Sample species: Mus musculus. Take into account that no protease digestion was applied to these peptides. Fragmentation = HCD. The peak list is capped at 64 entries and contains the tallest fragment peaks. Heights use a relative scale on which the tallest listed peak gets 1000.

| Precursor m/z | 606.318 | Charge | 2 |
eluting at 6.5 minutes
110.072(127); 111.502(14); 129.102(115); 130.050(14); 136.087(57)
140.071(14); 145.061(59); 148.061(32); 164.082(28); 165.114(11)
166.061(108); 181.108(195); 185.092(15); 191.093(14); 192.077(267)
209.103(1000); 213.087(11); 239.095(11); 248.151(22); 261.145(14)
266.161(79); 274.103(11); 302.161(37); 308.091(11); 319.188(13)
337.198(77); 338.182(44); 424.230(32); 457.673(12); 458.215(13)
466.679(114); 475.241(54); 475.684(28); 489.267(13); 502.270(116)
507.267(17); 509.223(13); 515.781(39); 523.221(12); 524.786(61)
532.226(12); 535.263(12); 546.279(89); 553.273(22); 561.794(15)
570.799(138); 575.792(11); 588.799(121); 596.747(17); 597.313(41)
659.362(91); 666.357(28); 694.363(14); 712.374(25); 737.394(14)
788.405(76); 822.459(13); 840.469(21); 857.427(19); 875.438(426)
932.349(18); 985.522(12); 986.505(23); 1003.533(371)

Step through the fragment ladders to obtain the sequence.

Neutral precursor mass: 1210.621 Da, from m/z 606.318 at charge 2+.

y series from the C-terminal end, starting value H2O + H+ (19.018):
y2 338.182: +319.164 = perhaps R + Y (order unknown)
y3 475.241: +137.059 = H
y4 546.279: +71.038 = A
y5 659.362: +113.083 = L/I
y6 788.405: +129.043 = E
y7 875.438: +87.033 = S
y8 1003.533: +128.095 = K
End of the y ladder to MH+: 208.10 = perhaps A + H (order unknown)

Reading from the N-terminal end, the b series starts at a proton (1.007):
b2 209.103: +208.096 = perhaps A + H (order unknown)
b3 337.198: +128.095 = K
b4 424.230: +87.032 = S
b5 553.273: +129.043 = E
b6 666.357: +113.084 = L/I
b7 737.394: +71.037 = A
Remaining mass between the last b ion and MH+ - H2O: 456.22 = a stretch of undetermined residues

Partial sequence: [208.096 Da]KSELAH[319.164 Da]. L stands for leucine or isoleucine, which have the same mass.

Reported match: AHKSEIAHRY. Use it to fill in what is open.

The gap of 208.096 is AH, calculated 208.096.
The gap of 319.164 is RY, calculated 319.164.
Calculated mass 1210.621 Da; observed 1210.621 Da.

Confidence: confident, 99%
Fragment assignments: y2 at 338.18 | y3 at 475.24 | y4 at 546.28 | y5 at 659.36 | y6 at 788.41 | y7 at 875.44 | y8 at 1003.53 | y8^2 at 502.27 | y9^2 at 570.80 | b2 at 209.10 | b3 at 337.20 | b4 at 424.23 | b5 at 553.27 | b6 at 666.36 | b7 at 737.39 | b9^2 at 515.78 | y3-NH3 at 458.22 | y8-H2O at 985.52 | y8-NH3 at 986.51 | y9-H2O^2 at 561.79 | b2-H2O at 191.09 | b3-H2O at 319.19 | b5-H2O at 535.26 | b8-NH3 at 857.43 | b9-NH3^2 at 507.27 | a2 at 181.11 | p-H2O^2 at 597.31 | internal HK at 266.16 | imm H at 110.07